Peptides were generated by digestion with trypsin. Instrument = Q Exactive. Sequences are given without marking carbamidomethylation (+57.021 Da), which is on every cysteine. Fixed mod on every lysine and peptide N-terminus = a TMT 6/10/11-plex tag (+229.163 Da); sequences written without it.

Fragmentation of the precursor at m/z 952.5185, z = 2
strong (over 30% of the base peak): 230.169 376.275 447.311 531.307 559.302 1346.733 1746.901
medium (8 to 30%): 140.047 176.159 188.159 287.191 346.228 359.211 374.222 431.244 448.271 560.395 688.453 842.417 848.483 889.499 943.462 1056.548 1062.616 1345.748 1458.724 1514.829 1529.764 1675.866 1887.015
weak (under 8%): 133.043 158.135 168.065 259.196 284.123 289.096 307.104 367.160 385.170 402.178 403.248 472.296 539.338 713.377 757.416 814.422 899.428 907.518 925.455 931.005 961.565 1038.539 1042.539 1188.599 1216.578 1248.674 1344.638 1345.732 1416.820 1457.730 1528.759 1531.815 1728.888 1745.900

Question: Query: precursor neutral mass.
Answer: Using (m/z − 1.00728) × 2, the mass is 1903.022 Da.

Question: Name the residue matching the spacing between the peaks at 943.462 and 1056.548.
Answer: A difference of 113.086 is observed; it matches leucine or isoleucine (L/I), residue mass 113.084.

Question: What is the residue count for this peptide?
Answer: The peptide is 14 residues long.

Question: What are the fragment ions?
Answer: y(1) +K at 376.275, y(2) +A at 447.311, y(3) +L at 560.395, y(4) +Q at 688.453, y(5) +C at 848.483, y(6) +I at 961.565, y(7) +T at 1062.616, y(9) +GE at 1248.674, y(10) +P at 1345.732, b(1) +G at 287.191, b(2) +S at 374.222, b(3) +G at 431.244, b(4) +Q at 559.302, b(6) +PG at 713.377, b(7) +E at 842.417, b(8) +T at 943.462, b(9) +I at 1056.548, b(10) +C at 1216.578, b(11) +Q at 1344.638, b(12) +L at 1457.730, b(13) +A at 1528.759, b(8)-H2O at 925.455, b(9)-H2O at 1038.539, a(1) at 259.196, a(2) at 346.228, a(3) at 403.248, a(4) at 531.307, a(7) at 814.422, internal-PGE at 284.123, internal-CQ at 289.096, internal-PGET at 385.170, internal-ICQ at 402.178, imm C(cam) at 133.043, tag ion at 230.169

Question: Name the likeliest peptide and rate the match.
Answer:
#1 GSGQPGETICQLAK [high]

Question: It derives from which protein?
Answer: UspA domain-containing protein (NEMVEDRAFT_v1g236658, A7RUS8), residues 98 to 111.

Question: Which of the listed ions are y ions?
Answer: y1, y2, y3, y4, y5, y6, y7, y9 and y10.

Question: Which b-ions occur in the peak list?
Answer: b1, b2, b3, b4, b6, b7, b8, b9, b10, b11, b12 and b13.